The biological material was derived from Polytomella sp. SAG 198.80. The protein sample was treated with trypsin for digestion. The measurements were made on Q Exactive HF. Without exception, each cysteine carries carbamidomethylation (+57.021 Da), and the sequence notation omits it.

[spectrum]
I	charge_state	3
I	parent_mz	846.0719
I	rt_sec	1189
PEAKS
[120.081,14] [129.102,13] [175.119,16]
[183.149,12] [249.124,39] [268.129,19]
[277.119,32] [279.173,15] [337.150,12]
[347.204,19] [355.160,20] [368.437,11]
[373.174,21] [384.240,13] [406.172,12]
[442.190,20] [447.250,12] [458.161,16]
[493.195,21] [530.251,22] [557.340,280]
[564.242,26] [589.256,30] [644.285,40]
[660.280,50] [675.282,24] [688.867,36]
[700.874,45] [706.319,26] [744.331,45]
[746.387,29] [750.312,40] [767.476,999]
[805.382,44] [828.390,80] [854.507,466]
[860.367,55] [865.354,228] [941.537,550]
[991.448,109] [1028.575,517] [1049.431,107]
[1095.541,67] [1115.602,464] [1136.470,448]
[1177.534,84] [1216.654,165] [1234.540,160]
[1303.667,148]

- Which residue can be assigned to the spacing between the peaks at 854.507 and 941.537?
  A gap of 87.030 fits serine (S), residue mass 87.032.

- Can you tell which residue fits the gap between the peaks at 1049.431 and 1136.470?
  The interval measures 87.039 and matches serine (S), residue mass 87.032.

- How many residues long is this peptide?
  24 residues in total.

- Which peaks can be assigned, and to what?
  175.119 -> y1, 347.204 -> y3, 557.340 -> y5, 279.173 -> y5^2, 767.476 -> y7, 384.240 -> y7^2, 854.507 -> y8, 941.537 -> y9, 1028.575 -> y10, 1115.602 -> y11, 1216.654 -> y12, 1303.667 -> y13, 700.874 -> y14^2, 277.119 -> b2, 493.195 -> b4, 865.354 -> b7, 1049.431 -> b9, 1136.470 -> b10, 249.124 -> a2, 355.160 -> internal KED-H2O, 373.174 -> internal KED, 120.081 -> imm. F

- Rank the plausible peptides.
  #1 FESEKEDPSSPSTSSSSPLPLTAR: confident